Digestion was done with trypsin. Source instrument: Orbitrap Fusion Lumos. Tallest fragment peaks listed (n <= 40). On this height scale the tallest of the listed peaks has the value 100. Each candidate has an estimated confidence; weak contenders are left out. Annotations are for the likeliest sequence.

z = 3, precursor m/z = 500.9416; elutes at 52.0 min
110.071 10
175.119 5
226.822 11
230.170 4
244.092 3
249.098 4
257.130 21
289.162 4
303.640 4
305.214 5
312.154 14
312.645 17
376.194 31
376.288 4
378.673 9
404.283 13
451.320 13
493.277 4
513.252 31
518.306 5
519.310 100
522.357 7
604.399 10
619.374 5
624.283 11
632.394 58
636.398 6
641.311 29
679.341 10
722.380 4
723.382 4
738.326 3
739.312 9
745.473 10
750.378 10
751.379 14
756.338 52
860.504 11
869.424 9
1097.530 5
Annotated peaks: {"110.07": "imm. H", "175.12": "y1", "244.09": "internal N[+0.9840]Q", "257.13": "y4(2+)", "289.16": "y2", "305.21": "cleaved tag", "312.15": "y5-H2O(2+)", "312.65": "y5-NH3(2+)", "376.19": "y3", "376.29": "a1", "378.67": "y6(2+)", "404.28": "b1", "513.25": "y4", "519.31": "b2", "604.40": "a3", "624.28": "y5-NH3", "632.39": "b3", "641.31": "y5", "738.33": "y6-H2O", "739.31": "y6-NH3", "745.47": "b4", "756.34": "y6", "860.50": "b5", "869.42": "y7", "1097.53": "y9"}
Peptide call: [+304.2071]-VDLLN[+0.9840]QHSNR [99%]
PTMs: a TMTpro tag on the N-terminus and deamidation on N5; Theoretical neutral mass: 1499.8017 Da; Share of listed intensity explained: 82%; Bond coverage: 9 of 9; Neutral mass: 1499.803 Da; Stretches of unproven order: none